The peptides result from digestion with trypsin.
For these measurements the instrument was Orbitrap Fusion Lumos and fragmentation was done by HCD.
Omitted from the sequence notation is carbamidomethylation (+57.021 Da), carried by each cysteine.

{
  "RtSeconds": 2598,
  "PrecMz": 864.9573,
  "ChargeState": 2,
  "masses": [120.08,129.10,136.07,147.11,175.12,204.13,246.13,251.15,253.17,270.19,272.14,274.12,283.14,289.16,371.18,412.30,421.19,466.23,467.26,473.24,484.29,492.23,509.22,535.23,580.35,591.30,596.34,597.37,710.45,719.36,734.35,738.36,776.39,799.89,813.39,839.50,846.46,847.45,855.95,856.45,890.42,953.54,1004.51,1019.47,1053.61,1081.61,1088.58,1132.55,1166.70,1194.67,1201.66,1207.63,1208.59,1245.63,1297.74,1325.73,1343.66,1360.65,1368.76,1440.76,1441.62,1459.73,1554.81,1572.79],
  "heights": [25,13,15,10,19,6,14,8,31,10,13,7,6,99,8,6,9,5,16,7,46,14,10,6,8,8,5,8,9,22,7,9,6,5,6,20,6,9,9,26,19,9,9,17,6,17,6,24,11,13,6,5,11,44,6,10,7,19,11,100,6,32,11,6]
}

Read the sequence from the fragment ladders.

In neutral form, the 2+ precursor at m/z 864.9573 has a mass of 1727.900 Da.

Series: y; read from: C-terminus; start: water plus a proton (19.018):
y1 175.12: +156.10 = R
y2 289.16: +114.04 = N
y4 535.23: +246.07 = maybe D + M; order not shown
y6 776.39: +241.16 = maybe K + L/I, or L/I + Q; order not shown
y7 890.42: +114.03 = N
y8 1019.47: +129.05 = E
y9 1132.55: +113.08 = L/I
y10 1245.63: +113.08 = L/I
y11 1360.65: +115.02 = D
y12 1459.73: +99.08 = V
Gap between the last y ion and the whole peptide (MH+): 269.18 = maybe L/I + R; order not shown

We read the b series from the N-terminus, starting from a proton (1.007):
b2 270.19: +269.18 = maybe L/I + R; order not shown
b4 484.29: +214.10 = maybe D + V; order not shown
b5 597.37: +113.08 = L/I
b6 710.45: +113.08 = L/I
b7 839.50: +129.05 = E
b8 953.54: +114.04 = N
b9 1081.61: +128.07 = Q
b10 1194.67: +113.06 = L/I

What the steps support is <269.18>VDLLENQL<246.07>NR; they leave the rest open. L is written for L/I.

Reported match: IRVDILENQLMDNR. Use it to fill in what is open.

Gap 269.18 -> IR (269.185)
Gap 246.07 -> MD (246.067)
Calculated mass 1727.899 Da; observed 1727.900 Da.

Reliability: 99%
Peak annotations:
1440.76 → b12
289.16 → y2
484.29 → b4
1245.63 → y10
1459.73 → y12
253.17 → b2-17
856.45 → prec-17^2+
1132.55 → y9
839.50 → b7
175.12 → y1
890.42 → y7
1360.65 → y11
1019.47 → y8
1081.61 → b9
467.26 → b4-17
1194.67 → b10
272.14 → y2-17
1166.70 → a10
1554.81 → b13
270.19 → b2
1325.73 → b11
855.95 → prec-18^2+
953.54 → b8
710.45 → b6
580.35 → b5-17
597.37 → b5
1297.74 → a11
1053.61 → a9
776.39 → y6
535.23 → y4
799.89 → y13-17^2+